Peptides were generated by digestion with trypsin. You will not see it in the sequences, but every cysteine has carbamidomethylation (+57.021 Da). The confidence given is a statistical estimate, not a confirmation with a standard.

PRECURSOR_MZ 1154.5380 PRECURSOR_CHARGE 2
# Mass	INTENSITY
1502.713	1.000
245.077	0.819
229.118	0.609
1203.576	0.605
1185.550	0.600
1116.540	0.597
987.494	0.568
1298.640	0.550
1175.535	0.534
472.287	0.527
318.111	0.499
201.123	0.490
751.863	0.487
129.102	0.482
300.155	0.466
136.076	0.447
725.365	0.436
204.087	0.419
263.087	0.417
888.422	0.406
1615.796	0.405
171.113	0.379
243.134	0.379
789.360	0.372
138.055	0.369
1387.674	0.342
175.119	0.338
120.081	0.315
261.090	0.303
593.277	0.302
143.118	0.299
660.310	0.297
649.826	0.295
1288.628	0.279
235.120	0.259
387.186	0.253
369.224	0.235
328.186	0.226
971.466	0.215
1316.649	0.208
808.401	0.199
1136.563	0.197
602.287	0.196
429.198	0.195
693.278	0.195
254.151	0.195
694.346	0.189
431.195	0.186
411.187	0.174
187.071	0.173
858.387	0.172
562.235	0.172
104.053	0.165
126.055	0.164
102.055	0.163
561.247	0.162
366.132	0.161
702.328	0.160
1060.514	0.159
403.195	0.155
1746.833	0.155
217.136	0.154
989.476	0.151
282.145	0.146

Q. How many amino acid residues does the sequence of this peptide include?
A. The peptide is 20 residues long.

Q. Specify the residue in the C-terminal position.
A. D (aspartate).

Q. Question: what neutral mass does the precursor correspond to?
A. The calculation (m/z − 1.00728) × 2 returns 2307.061 Da.

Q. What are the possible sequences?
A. DLVPHYYVESIADLMEGLED, probability 99%

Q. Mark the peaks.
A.
102.055 → immonium E
104.053 → immonium M
136.076 → immonium Y
143.118 → int GL-CO
171.113 → int GL
187.071 → int AD
201.123 → a2+
229.118 → b2+
235.120 → int PH
243.134 → int LE
245.077 → y2-H2O+
261.090 → int ME
263.087 → y2+
300.155 → int IAD
318.111 → int MEG
328.186 → b3+
387.186 → int SIAD
429.198 → int EGLE
431.195 → int ADLM
561.247 → int PHYY
562.235 → y5+
593.277 → b10-H2O++
602.287 → b10++
649.826 → b11-H2O++
660.310 → int PHYYV
693.278 → y6+
694.346 → b12++
725.365 → b6+
751.863 → b13++
789.360 → int PHYYVE
808.401 → b14++
888.422 → b7+
987.494 → b8+
1116.540 → b9+
1185.550 → b10-H2O+
1203.576 → b10+
1298.640 → b11-H2O+
1316.649 → b11+
1387.674 → b12+
1502.713 → b13+
1615.796 → b14+
1746.833 → b15+

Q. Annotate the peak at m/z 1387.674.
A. That's b12+ at m/z 1387.674, in other words the first 12 residues (DLVPHYYVESIA), charge 1+.

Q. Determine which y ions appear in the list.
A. y2, y5 and y6.

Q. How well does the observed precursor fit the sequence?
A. The calculated value is m/z 1154.5381, and the resulting error is -0.1 ppm.